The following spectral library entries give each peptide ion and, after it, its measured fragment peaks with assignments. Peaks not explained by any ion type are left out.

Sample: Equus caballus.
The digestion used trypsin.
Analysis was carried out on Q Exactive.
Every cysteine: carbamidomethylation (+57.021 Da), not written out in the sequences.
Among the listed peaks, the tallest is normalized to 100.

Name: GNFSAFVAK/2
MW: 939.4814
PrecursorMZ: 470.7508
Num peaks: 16
120.081 100 immonium F
129.103 41 y1-18
130.087 22 y1-17
147.113 26 y1
155.045 24 b2-17
172.072 26 b2
200.140 11 y2-18
218.150 35 y2
288.135 14 internal FSA-18
306.145 24 internal FSA
317.219 13 y3
318.182 8 internal AFV
453.218 7 internal FSAF
464.288 9 y4
535.325 15 y5
622.357 12 y6
Probability: 0.99